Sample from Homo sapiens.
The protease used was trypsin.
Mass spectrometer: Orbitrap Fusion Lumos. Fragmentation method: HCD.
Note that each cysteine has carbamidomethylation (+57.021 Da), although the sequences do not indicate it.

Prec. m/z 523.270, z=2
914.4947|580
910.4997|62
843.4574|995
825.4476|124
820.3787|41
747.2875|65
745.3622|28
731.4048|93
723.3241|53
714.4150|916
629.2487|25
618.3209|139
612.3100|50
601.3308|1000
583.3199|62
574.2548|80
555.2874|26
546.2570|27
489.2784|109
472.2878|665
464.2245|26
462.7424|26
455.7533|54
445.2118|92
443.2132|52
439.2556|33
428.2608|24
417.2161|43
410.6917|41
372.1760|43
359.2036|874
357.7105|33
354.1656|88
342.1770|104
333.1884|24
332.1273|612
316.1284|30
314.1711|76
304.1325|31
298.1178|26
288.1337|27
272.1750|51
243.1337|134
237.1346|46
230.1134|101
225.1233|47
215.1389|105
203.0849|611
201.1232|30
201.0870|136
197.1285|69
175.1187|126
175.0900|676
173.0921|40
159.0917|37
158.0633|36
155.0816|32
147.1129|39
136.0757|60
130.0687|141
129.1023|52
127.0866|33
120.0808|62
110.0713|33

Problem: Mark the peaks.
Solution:
175.1187  y(1)
359.2036  y(3)
472.2878  y(4)
601.3308  y(5)
714.4150  y(6)
357.7105  y(6)²⁺
843.4574  y(7)
914.4947  y(8)
203.0849  b(2)
332.1273  b(3)
445.2118  b(4)
574.2548  b(5)
342.1770  y(3)-NH3
583.3199  y(5)-H2O
825.4476  y(7)-H2O
175.0900  a(2)
304.1325  a(3)
417.2161  a(4)
546.2570  a(5)
173.0921  int. AE-CO
201.0870  int. AE
215.1389  int. EL-CO
225.1233  int. EL-H2O
243.1337  int. EL
314.1711  int. AEL
354.1656  int. ELE-H2O
372.1760  int. ELE
443.2132  int. AELE

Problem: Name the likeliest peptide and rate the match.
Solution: MAELEIPSR - firm, 99%

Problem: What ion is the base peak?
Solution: The ion y(5) accounts for m/z 601.3308: the last 5 residues (EIPSR), charge 1+.

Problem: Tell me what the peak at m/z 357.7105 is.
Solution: m/z 357.7105 is labelled y(6)²⁺, which refers to the last 6 residues (LEIPSR), charge 2+.

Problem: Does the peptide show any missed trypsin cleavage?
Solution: No, none.

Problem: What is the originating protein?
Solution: Cartilage intermediate layer protein 1 (CILP, O75339), residues 598 to 606.